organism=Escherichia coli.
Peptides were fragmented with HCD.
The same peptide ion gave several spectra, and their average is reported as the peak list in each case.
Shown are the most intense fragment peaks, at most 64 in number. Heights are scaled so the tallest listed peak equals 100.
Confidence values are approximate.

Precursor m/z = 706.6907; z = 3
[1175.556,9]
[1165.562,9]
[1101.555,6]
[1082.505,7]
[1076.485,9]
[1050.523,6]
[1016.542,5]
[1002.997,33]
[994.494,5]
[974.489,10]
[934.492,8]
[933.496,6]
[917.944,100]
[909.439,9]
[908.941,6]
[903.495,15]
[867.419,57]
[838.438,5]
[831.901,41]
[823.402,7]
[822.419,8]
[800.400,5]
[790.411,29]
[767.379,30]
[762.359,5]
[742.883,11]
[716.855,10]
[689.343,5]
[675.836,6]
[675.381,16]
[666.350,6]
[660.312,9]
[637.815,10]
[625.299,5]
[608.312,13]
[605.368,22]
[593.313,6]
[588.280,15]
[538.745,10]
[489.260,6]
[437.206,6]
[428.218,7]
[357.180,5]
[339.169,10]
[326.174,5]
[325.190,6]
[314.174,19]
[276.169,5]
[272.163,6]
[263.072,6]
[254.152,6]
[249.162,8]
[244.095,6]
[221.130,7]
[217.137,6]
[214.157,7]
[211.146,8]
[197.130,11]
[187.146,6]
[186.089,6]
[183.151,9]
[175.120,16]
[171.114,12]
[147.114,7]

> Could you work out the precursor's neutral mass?
Mass (neutral) 2117.050 Da, computed as (m/z − 1.00728) × 3.

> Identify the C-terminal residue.
Arginine (R)

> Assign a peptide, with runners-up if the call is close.
LGITAETLNSTNREEWQR
Probability correct: 0.99

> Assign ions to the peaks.
y1 at 175.120; y3 at 489.260; y10++ at 660.312; y11++ at 716.855; y12++ at 767.379; y13++ at 831.901; y14++ at 867.419; y15++ at 917.944; y16++ at 974.489; y17++ at 1002.997; b2 at 171.114; y15-H2O++ at 908.941; y15-NH3++ at 909.439; int(GIT-H2O) at 254.152; int(GIT) at 272.163

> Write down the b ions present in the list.
b2.